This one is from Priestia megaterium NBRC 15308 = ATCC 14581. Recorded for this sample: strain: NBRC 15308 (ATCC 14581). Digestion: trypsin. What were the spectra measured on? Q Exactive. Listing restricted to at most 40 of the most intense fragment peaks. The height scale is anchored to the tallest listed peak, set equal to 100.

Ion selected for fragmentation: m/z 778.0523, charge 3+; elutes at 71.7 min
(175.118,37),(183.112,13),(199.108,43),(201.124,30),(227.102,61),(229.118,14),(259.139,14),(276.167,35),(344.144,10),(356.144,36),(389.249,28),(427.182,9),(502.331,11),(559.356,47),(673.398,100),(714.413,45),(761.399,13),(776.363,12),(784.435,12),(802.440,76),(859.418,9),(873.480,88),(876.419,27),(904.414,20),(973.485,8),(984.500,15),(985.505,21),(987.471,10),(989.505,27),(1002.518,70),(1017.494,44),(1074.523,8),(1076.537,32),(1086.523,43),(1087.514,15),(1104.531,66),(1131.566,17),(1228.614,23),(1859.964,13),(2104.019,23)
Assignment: VEDEFRGALSPEEAENGLITR
Certainty: 99%
Chemical formula: C99H158N28O37
Monoisotopic mass: 2331.1343 Da
Precursor error: +0.3 ppm
Source protein: Ribonucleoside-diphosphate reductase (BG04_1398, A0A0B6AVP0)
Residues: 97-117
Neutral mass: 2331.135 Da
Fragment annotation: 175.118 y_1; 199.108 internal PE-CO; 201.124 a_2; 227.102 internal PE; 229.118 b_2; 259.139 y_2-NH3; 276.167 y_2; 344.144 b_3; 356.144 internal PEE; 389.249 y_3; 427.182 internal PEEA; 502.331 y_4; 559.356 y_5; 673.398 y_6; 776.363 b_6; 784.435 y_7-H2O; 802.440 y_7; 873.480 y_8; 876.419 a_8; 904.414 b_8; 984.500 y_9-H2O; 985.505 y_9-NH3; 989.505 a_9; 1002.518 y_9; 1017.494 b_9; 1076.537 a_10; 1086.523 b_10-H2O; 1087.514 b_10-NH3; 1104.531 b_10; 1131.566 y_10; 1228.614 y_11; 1859.964 y_17; 2104.019 y_19